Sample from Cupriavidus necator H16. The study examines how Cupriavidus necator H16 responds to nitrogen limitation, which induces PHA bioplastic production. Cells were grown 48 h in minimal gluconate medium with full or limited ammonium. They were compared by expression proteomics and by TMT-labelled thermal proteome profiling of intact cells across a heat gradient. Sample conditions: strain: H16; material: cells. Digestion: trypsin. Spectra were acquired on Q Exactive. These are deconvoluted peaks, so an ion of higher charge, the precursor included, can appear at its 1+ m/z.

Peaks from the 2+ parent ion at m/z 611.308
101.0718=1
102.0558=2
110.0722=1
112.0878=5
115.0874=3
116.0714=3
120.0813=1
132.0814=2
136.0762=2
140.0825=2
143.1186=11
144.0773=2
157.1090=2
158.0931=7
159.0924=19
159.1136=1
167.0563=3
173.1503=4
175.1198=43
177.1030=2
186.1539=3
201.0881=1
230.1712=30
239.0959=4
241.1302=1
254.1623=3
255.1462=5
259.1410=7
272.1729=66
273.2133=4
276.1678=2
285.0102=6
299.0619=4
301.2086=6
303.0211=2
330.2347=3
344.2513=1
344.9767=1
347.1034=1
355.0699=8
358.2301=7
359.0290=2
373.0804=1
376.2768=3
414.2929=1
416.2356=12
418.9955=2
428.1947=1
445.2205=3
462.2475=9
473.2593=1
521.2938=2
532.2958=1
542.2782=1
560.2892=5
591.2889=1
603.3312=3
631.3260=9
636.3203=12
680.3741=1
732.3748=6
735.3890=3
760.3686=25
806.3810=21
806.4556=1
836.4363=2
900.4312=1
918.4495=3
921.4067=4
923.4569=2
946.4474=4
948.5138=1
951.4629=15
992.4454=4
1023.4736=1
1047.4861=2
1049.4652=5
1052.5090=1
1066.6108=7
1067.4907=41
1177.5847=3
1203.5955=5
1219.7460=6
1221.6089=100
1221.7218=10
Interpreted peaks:
175.1198	y1+
276.1678	y2+
462.2475	y3+
591.2889	y4+
806.3810	y7+
921.4067	y8+
301.2086	b1+
416.2356	b2+
473.2593	b3+
560.2892	b4+
631.3260	b5+
760.3686	b6+
946.4474	b7+
1047.4861	b8+
157.1090	y1-H2O+
158.0931	y1-NH3+
259.1410	y2-NH3+
445.2205	y3-NH3+
542.2782	b4-H2O+
273.2133	a1+
532.2958	a4+
603.3312	a5+
732.3748	a6+
918.4495	a7+
1221.6089	p+
102.0558	imm. E
112.0878	imm. R-NH3
159.0924	imm. W
230.1712	tag ion
Best hit: [TMT6plex]-ADGSAEWTR
How sure: secure
Not ruled out: none
Modifications: a TMT 6/10/11-plex tag on the N-terminus | Bond coverage: 8 of 8 | Protein: Glutathione-dependent peroxiredoxin (H16_A3267, Q0K6N0) | Protein positions: 106-114 | Neutral mass: 1220.601 Da | Termini: one end was not made by the enzyme